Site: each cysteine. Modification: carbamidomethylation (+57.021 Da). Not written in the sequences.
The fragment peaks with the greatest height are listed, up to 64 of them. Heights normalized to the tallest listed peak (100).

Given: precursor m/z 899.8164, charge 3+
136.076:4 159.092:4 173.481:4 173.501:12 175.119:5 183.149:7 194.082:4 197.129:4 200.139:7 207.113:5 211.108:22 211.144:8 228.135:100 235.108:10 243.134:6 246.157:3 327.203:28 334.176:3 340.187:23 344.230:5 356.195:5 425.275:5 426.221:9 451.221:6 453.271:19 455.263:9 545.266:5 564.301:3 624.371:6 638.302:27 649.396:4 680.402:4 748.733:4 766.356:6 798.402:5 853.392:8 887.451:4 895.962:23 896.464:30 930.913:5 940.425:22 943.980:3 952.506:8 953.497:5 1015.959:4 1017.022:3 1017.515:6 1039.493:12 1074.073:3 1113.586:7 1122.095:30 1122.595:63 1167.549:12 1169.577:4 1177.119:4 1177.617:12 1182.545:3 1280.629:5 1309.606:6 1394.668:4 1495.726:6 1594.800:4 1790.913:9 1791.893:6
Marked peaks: b2 (228.135); y20++ isotope (1122.595); y16++ isotope (896.464); y20++ (1122.095); b3 (327.203); y5 (638.302); PLE internal (340.187); y16++ (895.962); b2-NH3 (211.108); y8 (940.425); PLEL internal (453.271); y10 (1167.549); y21-NH3++ (1177.617); y9 (1039.493); y3 (426.221); b4 (455.263); y16 (1790.913); PL internal (211.144); y7 (853.392); y17++ (952.506); y20-NH3++ (1113.586); PL-CO internal (183.149); a2 (200.139); LE internal (243.134); PVVTNI internal (624.371); y13 (1495.726); y18++ isotope (1017.515); y6 (766.356); QVQ internal (356.195); y1 (175.119); y11 (1280.629); PLELPV internal (649.396); y12 (1394.668); y16-NH3++ (887.451); y21-H2O++ (1177.119); PV internal (197.129); y14 (1594.800); y18++ (1017.022)
Candidate peptides: {"VQVQPLELPVVTNIQVSSQPDNHR": "99%"}
Molecular formula: C117H193N35O38
Explained intensity: 82%
Cleavages seen: 18 of 23
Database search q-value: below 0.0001
Protein's organism: Mus musculus

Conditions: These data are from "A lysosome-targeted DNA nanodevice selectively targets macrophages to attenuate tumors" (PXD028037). Derived from Mus musculus. Digestion was done with trypsin. The spectra come from Orbitrap Fusion Lumos, and fragmentation was by HCD.